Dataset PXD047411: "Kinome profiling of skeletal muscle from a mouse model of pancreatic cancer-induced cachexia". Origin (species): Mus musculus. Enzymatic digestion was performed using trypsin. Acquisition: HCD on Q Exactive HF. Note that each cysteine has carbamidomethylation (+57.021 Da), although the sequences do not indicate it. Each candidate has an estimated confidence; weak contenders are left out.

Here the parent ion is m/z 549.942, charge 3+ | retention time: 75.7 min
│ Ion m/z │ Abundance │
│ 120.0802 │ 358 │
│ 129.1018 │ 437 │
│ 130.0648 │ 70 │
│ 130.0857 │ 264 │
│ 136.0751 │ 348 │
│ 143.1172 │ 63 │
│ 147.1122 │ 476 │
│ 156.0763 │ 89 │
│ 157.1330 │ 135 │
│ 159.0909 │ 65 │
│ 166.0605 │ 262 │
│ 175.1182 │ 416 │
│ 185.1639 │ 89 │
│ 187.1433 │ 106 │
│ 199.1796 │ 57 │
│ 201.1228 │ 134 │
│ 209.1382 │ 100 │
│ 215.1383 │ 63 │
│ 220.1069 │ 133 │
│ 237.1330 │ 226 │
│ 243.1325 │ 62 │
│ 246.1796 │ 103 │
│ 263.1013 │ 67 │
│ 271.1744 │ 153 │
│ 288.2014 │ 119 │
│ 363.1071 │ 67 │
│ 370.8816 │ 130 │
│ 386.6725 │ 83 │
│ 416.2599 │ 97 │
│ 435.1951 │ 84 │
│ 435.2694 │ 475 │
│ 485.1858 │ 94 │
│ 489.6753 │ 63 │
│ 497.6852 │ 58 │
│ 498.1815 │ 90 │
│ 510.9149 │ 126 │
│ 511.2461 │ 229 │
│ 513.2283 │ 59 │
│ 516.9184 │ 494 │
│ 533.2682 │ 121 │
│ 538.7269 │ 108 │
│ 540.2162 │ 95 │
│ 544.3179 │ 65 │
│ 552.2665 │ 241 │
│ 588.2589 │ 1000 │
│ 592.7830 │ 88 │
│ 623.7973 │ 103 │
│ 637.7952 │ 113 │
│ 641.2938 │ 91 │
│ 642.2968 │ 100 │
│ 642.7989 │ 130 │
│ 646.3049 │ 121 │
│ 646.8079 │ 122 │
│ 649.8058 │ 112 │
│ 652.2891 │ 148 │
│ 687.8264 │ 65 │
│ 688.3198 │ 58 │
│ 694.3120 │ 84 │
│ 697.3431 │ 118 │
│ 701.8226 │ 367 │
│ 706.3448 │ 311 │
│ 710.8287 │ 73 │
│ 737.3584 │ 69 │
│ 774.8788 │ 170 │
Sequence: VHINPNSLFDVQVK and a calcium ion in place of two protons (+37.947 Da), position not fixed by the fragments (90%)
Annotation: 147.1122: y(1), 246.1796: y(2), 592.7830: y(10)^2+, 649.8058: y(11)^2+, 706.3448: y(12)^2+, 774.8788: y(13)^2+, 516.9184: y(13)^3+, 237.1330: b(2), 588.2589: b(10)^2+, 637.7952: b(11)^2+, 701.8226: b(12)^2+, 129.1018: y(1)-H2O, 130.0857: y(1)-NH3, 641.2938: y(11)-NH3^2+, 697.3431: y(12)-H2O^2+, 209.1382: a(2), 120.0802: Imm-F